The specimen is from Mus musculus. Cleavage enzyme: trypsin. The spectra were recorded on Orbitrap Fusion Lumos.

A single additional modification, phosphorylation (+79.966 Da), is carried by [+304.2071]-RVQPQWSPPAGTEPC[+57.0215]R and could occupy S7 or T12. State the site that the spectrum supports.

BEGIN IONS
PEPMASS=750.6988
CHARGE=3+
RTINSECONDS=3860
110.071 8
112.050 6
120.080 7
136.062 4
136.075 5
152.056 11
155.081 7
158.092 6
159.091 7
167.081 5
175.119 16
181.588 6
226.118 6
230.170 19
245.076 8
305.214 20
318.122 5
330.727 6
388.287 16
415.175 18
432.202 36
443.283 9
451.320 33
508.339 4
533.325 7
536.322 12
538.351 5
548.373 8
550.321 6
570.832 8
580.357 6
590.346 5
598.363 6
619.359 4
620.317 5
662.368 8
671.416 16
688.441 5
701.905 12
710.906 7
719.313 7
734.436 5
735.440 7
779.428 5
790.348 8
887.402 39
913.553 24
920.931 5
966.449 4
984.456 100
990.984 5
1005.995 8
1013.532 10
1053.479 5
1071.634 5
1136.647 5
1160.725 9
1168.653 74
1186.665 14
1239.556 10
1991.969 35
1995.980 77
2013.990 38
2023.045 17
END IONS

S7 bears the modification, and the peptide is [+304.2071]-RVQPQWS[+79.9663]PPAGTEPC[+57.0215]R. The signal assigned to y7 at 790.348, y8 at 887.402 and y9 at 984.456 is compatible with S7 and not with T12.

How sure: almost certain, 99%
Annotated peaks:
- 984.456: y9
- 1168.653: b7-H3PO4
- 887.402: y8
- 432.202: y3
- 913.553: b5
- 305.214: cleaved tag
- 415.175: y3-NH3
- 175.119: y1
- 671.416: b3-NH3
- 1239.556: y11-H3PO4
- 790.348: y7
- 719.313: y6
- 159.091: Imm-W
- 226.118: QP internal
- 550.321: b6(2+)
- 158.092: y1-NH3
- 1053.479: y10-H3PO4
- 688.441: b3
- 318.122: y2-NH3
- 966.449: y9-H2O